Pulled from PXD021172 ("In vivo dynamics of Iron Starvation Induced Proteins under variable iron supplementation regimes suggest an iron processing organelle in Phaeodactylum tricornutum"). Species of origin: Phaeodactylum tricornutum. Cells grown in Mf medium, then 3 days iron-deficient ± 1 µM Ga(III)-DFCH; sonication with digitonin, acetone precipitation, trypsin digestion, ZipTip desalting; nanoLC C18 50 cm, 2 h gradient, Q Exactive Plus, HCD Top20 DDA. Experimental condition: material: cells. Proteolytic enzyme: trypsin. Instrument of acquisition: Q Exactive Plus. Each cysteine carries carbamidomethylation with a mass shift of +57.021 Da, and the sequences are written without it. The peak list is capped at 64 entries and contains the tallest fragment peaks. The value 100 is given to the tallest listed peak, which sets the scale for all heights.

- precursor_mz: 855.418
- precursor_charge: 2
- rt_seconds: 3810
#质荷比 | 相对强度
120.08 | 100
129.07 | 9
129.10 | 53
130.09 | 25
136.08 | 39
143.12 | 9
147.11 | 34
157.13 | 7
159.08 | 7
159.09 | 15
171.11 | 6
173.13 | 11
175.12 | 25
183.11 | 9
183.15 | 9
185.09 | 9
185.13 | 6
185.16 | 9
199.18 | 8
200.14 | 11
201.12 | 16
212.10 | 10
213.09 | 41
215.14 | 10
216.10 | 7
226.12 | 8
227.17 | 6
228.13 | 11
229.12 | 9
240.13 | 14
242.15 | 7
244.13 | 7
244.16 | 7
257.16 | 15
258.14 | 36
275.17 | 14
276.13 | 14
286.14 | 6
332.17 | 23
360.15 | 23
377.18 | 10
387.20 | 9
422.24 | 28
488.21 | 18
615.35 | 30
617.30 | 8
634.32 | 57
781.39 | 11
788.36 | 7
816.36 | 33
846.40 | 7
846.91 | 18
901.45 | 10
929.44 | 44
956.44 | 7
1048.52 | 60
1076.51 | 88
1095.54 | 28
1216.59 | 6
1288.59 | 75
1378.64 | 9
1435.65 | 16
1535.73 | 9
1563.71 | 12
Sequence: [Formyl]-FRPSGGGELFPDFQK 0.65; else something else 0.35
Fragment ions:
120.08	imm F
129.10	y1-H2O
130.09	y1-NH3
147.11	y1
185.09	int. PS
213.09	int. PD
257.16	y2-H2O
258.14	y2-NH3
275.17	y2
276.13	int. FQ
332.17	b2
360.15	int. FPD
422.24	y3
488.21	int. PDFQ
617.30	y5-NH3
634.32	y5
781.39	y6
788.36	a8
816.36	b8
846.40	precursor-H2O++
846.91	precursor-NH3++
901.45	a9
929.44	b9
1048.52	a10
1076.51	b10
1288.59	b12
1378.64	y13
1435.65	b13
1535.73	a14
1563.71	b14